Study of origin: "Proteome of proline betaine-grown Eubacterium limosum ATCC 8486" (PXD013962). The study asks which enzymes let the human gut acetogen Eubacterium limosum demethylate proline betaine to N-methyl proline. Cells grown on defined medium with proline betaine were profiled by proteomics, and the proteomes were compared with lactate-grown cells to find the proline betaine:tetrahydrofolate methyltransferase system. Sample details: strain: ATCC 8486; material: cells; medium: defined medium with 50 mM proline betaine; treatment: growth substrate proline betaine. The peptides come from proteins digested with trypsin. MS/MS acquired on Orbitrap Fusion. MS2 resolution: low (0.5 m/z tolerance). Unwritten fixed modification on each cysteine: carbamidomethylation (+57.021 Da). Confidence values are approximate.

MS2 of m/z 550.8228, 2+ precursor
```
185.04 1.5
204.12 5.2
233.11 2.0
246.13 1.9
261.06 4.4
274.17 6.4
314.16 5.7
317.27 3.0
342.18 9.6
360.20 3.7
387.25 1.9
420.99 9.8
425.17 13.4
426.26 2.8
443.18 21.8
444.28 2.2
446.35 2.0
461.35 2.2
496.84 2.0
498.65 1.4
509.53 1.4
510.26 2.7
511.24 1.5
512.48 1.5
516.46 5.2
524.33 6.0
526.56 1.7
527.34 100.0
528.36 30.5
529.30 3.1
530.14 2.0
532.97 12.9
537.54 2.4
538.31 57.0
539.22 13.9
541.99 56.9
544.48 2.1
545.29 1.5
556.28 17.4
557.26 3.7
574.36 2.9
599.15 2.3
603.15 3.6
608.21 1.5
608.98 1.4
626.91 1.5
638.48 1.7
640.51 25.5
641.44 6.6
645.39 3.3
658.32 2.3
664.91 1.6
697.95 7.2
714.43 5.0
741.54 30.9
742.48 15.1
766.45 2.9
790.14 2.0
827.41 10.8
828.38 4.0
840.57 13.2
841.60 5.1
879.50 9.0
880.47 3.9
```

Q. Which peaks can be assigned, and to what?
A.
204.12  y2
317.27  y3
527.34  y5
640.51  y6
741.54  y7
840.57  y8
420.99  y8^2+
261.06  b2
360.20  b3
461.35  b4
574.36  b5
510.26  y5-NH3
342.18  b3-H2O
443.18  b4-H2O
556.28  b5-H2O
766.45  b7-H2O
879.50  b8-H2O
541.99  parent-H2O^2+
444.28  b4-H2O M+1
528.36  y5 M+1
557.26  b5-H2O M+1
641.44  y6 M+1
742.48  y7 M+1
841.60  y8 M+1
880.47  b8-H2O M+1

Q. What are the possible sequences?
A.
1. EMVTLPLLGK | confident, 99%

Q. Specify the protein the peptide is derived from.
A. LexA repressor (lexA, A0AAC9QWZ5), residues 86 to 95; it is shared, with other genes numbering 1.

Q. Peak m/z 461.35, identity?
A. m/z 461.35 represents b4, namely the first 4 residues (EMVT), charge 1+.

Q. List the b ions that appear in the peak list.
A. b2, b3, b4 and b5.